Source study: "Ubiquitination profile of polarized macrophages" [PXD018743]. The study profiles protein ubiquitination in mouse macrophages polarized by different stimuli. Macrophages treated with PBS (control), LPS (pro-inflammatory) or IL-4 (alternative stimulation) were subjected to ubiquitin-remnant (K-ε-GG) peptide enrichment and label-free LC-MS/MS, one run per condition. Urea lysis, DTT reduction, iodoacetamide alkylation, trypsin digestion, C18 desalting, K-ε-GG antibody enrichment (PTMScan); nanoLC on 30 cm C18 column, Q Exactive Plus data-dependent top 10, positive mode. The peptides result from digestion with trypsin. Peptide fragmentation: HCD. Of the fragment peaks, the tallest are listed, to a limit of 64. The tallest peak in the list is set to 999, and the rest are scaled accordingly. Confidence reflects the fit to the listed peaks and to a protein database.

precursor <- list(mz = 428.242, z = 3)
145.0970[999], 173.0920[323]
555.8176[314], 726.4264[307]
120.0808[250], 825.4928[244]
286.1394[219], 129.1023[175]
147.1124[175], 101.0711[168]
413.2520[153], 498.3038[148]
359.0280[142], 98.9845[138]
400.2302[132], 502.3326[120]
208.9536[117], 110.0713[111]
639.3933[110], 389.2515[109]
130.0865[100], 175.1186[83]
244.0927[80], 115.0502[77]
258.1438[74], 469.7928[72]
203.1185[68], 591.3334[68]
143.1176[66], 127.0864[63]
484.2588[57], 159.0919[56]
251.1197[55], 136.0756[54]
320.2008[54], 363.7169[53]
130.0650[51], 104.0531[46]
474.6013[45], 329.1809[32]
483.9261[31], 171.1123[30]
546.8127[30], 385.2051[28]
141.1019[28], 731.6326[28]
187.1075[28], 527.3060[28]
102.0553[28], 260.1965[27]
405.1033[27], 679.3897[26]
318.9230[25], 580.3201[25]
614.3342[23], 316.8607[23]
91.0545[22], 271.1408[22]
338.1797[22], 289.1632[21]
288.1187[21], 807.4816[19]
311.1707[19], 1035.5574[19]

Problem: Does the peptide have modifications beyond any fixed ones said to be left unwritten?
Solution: Yes, this peptide has a diglycine remnant of ubiquitin on K10.

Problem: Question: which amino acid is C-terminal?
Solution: Lysine, symbol K.

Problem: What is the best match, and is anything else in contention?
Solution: TADGIVSHLK[GG]K (prob. 99%)

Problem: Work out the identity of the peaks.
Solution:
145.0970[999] a2, 173.0920[323] b2
555.8176[314] y9++, 726.4264[307] y5
120.0808[250] unassigned, 825.4928[244] y6
286.1394[219] internal DGI, 129.1023[175] y1-H2O
147.1124[175] y1, 101.0711[168] unassigned
413.2520[153] y6++, 498.3038[148] y8++
359.0280[142] unassigned, 98.9845[138] unassigned
400.2302[132] unassigned, 502.3326[120] y3
208.9536[117] unassigned, 110.0713[111] H immonium
639.3933[110] y4, 389.2515[109] y2
130.0865[100] y1-NH3, 175.1186[83] unassigned
244.0927[80] internal ADG, 115.0502[77] unassigned
258.1438[74] unassigned, 469.7928[72] y7++
203.1185[68] unassigned, 591.3334[68] y10++
143.1176[66] internal GI-CO, 127.0864[63] unassigned
484.2588[57] unassigned, 159.0919[56] unassigned
251.1197[55] unassigned, 136.0756[54] unassigned
320.2008[54] y4++, 363.7169[53] y5++
130.0650[51] unassigned, 104.0531[46] unassigned
474.6013[45] unassigned, 329.1809[32] unassigned
483.9261[31] unassigned, 171.1123[30] internal GI
546.8127[30] y9-H2O++, 385.2051[28] internal DGIV
141.1019[28] unassigned, 731.6326[28] unassigned
187.1075[28] internal VS, 527.3060[28] unassigned
102.0553[28] unassigned, 260.1965[27] unassigned
405.1033[27] unassigned, 679.3897[26] unassigned
318.9230[25] unassigned, 580.3201[25] internal SHLK[GG]
614.3342[23] unassigned, 316.8607[23] unassigned
91.0545[22] unassigned, 271.1408[22] unassigned
338.1797[22] internal SHL, 289.1632[21] unassigned
288.1187[21] b3, 807.4816[19] y6-H2O
311.1707[19] unassigned, 1035.5574[19] unassigned

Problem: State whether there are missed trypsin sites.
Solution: Count: 0.

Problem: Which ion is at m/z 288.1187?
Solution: mz=288.1187; ion=b3; description=the first 3 residues (TAD), charge 1+